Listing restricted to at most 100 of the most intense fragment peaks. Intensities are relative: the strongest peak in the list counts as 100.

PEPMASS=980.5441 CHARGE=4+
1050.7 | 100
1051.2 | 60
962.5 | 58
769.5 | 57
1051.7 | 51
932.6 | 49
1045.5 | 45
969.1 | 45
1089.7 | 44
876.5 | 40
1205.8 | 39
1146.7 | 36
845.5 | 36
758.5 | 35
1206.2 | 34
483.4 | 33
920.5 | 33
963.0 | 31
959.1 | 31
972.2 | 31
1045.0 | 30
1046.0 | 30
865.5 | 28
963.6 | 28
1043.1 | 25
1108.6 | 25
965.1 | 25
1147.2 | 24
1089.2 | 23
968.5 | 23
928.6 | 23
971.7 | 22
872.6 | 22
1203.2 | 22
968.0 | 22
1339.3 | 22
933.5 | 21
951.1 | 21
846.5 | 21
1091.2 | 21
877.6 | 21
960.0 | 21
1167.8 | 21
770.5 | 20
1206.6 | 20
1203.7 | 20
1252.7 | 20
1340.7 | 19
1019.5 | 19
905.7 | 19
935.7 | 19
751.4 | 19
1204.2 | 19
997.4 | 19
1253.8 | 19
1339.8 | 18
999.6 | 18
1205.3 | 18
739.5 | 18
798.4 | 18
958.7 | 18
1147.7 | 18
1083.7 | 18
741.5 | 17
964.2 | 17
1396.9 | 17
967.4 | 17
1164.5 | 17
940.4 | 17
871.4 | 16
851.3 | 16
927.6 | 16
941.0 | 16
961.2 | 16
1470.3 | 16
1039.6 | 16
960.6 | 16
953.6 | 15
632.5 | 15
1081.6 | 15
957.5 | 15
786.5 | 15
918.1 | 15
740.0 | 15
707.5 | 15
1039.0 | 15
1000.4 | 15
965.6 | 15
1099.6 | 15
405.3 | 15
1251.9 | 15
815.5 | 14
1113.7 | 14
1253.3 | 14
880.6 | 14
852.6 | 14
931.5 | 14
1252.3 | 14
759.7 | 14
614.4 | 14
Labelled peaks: y(7)+ at 758.5, y(8)+ +S at 845.5, y(9)+ +S at 932.6, y(10)+ +L at 1045.5, y(13)++ +LIK(itraq8) at 852.6, y(17)++ at 1089.2, y(18)++ +D at 1146.7, y(19)++ +L at 1203.2, y(22)++ +GNT at 1339.3, y(23)++ +N(deam) at 1396.9, y(24)++ +F at 1470.3, y(26)+++ +PN at 1051.2, b(3)+ +(itraq8)-IIT at 632.5, b(4)+ +H at 769.5, b(10)++ at 707.5, b(16)++ at 1043.1, b(17)++ +M at 1108.6, b(20)+++ +LIK(itraq8) at 959.1, b(3)-H2O+ at 614.4, b(4)+ M+1 at 770.5, y(8)+ M+1 at 846.5, y(9)+ M+1 at 933.5
Proposed peptides:
1. (itraq8)-IITHPNFN(deam)GNTLDNDIMLIK(itraq8)LSSPATLNSR | possible
2. (itraq8)-IITHPNFNGNTLDNDIMLIK(itraq8)LSSPATLNSR isolated at M+1 | unlikely
3. (itraq8)-IITHPNFNGN(deam)TLDNDIMLIK(itraq8)LSSPATLNSR | unlikely
4. (itraq8)-IITHPNFNGNTLDN(deam)DIMLIK(itraq8)LSSPATLNSR | unlikely
Source protein: Trypsin (P00761)
Location: 78-107
Taxon: Sus scrofa
Observed mass: 3918.147 Da

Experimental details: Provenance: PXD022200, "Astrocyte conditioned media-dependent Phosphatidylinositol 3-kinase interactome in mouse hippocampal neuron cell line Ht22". The sample derives from Mus musculus. Recorded for this sample: strain: Ht22; material: cells; extract: PI3K p85 immunoprecipitate; mixed channels: astrocyte conditioned media x3, cell-free media x3, blocking-peptide negative control. Proteolysis: trypsin. Instrument: Orbitrap Fusion (fragmentation by CID). Fragment masses are of low resolution, good to about 0.5 m/z.